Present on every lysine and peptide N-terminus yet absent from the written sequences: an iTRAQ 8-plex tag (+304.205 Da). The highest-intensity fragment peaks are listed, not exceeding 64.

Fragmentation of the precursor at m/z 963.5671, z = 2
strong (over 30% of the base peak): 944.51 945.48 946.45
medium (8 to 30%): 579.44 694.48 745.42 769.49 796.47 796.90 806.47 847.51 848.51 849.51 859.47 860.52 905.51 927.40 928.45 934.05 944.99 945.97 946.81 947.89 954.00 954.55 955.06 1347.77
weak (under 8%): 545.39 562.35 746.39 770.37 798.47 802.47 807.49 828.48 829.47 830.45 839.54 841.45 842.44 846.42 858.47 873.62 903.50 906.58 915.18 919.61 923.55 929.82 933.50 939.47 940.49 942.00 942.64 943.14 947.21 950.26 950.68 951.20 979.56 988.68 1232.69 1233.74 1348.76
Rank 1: TSIAIDTIIN[+0.9840]QK [0.35]; or something else [0.65]
Observed mass: 1925.120 Da
Peak labels: 579.44 is y2; 694.48 is y3; 905.51 is b6; 1347.77 is b10; 562.35 is y2-17; 903.50 is y5-17; 988.68 is b7-18; 954.55 is precursor-18^2; 906.58 is b6 M+1; 1348.76 is b10 M+1

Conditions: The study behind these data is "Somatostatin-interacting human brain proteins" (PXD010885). Sample: Homo sapiens. Experimental condition: material: brain frontal lobe extract; clinical group: non-dementia postmortem; extract: streptavidin affinity capture eluate with biotinylated somatostatin peptide baits; mixed baits: SST28, SST14, SST14Δ7–10 control. Protein cleavage by trypsin. Data were collected with CID fragmentation on Orbitrap Fusion ETD. Fragment tolerance: 0.5 m/z.